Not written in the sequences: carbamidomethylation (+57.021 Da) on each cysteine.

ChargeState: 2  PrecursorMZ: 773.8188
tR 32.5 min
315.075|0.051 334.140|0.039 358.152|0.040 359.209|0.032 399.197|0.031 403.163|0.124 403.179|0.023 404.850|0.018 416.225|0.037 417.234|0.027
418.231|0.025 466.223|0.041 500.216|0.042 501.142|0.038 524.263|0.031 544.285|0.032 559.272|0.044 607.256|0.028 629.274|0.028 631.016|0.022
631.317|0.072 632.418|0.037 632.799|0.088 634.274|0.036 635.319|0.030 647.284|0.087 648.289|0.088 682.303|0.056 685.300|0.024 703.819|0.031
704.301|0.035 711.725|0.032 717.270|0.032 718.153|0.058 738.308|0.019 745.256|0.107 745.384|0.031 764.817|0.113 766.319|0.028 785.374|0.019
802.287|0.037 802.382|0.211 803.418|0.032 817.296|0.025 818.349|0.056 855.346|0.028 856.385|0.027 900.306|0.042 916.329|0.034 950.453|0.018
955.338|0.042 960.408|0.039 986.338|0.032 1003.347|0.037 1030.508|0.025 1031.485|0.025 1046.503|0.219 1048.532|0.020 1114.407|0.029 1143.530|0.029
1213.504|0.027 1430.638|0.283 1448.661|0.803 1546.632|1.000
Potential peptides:
  ADFS[Phospho]PFGNSQGPSR (99%)
Modified residues: phosphorylation on S4 | Chemical formula: C63H92N19O25P | Calculated mass: 1545.6249 Da | Cleavages seen: 9 of 13 | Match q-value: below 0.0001 | Protein match: Rab3 GTPase-activating protein non-catalytic subunit (RAB3GAP2, Q9H2M9) | Protein positions: 447-460 | Precursor neutral mass: 1545.623 Da | Order taken from the database: D2-F3, P5-F6, P12-R14
Fragment annotation:
mz,ion
359.209,y3
416.225,y4
544.285,y5
631.317,y6
802.382,y8
1046.503,y10
1213.504,y11
607.256,y11++
738.308,y13++
334.140,b3
501.142,b4
745.256,b6
802.287,b7
916.329,b8
1003.347,b9
399.197,y4-NH3
466.223,y9-H2O++
403.163,b4-H3PO4
500.216,b5-H3PO4
647.284,b6-H3PO4
704.301,b7-H3PO4
818.349,b8-H3PO4
986.338,b9-NH3
1114.407,b10-NH3
717.270,a6
764.817,precursor-H2O++
1546.632,precursor

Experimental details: Source organism: Homo sapiens. HEK293T cells expressing GFP-fused SRC kinase domain variants were compared with GFP-only control cells. Phosphopeptides were enriched and analysed by phosphoproteomics to study the effects of the variants. Recorded for this sample: strain: HEK293T; material: cell lysate; extract: TiO2 phosphopeptide enrichment; genotype: GFP only (control). Peptides were produced with trypsin as the protease.